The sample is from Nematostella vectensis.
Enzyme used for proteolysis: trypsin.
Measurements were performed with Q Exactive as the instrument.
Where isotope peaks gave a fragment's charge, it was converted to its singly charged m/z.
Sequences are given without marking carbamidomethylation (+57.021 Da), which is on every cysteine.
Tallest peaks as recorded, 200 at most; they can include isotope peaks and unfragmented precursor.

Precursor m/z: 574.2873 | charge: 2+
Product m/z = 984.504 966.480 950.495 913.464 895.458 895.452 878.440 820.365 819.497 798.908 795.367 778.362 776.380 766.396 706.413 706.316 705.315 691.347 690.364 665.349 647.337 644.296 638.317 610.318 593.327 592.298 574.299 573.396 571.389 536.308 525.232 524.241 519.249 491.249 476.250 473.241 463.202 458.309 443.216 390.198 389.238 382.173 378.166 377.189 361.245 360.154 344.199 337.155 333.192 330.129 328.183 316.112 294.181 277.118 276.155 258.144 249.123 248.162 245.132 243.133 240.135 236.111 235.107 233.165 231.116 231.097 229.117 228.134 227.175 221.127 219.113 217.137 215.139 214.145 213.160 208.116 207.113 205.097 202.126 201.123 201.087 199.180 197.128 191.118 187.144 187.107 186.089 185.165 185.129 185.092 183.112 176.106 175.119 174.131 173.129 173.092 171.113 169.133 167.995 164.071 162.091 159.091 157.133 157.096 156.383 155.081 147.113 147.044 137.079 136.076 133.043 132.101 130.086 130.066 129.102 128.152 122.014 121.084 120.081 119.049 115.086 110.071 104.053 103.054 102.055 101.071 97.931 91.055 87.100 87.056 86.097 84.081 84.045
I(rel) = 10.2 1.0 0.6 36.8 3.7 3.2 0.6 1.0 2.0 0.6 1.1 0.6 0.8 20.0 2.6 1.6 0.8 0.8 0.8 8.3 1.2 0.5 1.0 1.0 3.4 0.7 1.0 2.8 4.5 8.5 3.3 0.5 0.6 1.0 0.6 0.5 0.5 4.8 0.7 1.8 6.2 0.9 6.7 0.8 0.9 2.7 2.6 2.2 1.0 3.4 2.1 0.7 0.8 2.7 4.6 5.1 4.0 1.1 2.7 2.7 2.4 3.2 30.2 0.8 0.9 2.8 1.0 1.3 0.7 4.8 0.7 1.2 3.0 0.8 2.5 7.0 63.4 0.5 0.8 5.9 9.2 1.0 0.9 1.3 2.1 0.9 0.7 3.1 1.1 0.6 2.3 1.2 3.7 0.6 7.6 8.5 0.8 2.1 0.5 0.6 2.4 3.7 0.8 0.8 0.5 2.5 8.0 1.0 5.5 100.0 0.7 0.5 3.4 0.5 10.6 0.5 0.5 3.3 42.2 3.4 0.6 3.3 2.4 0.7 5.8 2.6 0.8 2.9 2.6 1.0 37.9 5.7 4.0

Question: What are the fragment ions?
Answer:
84.045	immonium E-H2O
84.081	immonium K-NH3
86.097	immonium L/I
87.100	immonium L/I 13C
102.055	immonium E
120.081	immonium F
121.084	immonium F 13C
129.102	y1-H2O
130.086	y1-NH3
136.076	immonium Y
137.079	immonium Y 13C
147.113	y1
191.118	internal-AF-CO
207.113	a2
208.116	a2 13C
215.139	internal-LE-CO
219.113	internal-AF
221.127	internal-FT-CO
231.097	internal-TE
235.107	b2
236.111	b2 13C
243.133	internal-LE
249.123	internal-FT
258.144	y2-H2O
276.155	y2
277.118	internal-EF
360.154	internal-FTE-H2O
378.166	internal-FTE
382.173	b3
389.238	y3
390.198	internal-EFL
491.249	internal-TEFL
525.232	internal-FTEF
536.308	y4
647.337	y5-H2O
665.349	y5
766.396	y6
895.458	y7-H2O
913.464	y7
984.504	y8

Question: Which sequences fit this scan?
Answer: YAFTEFLEK
Confidence: confident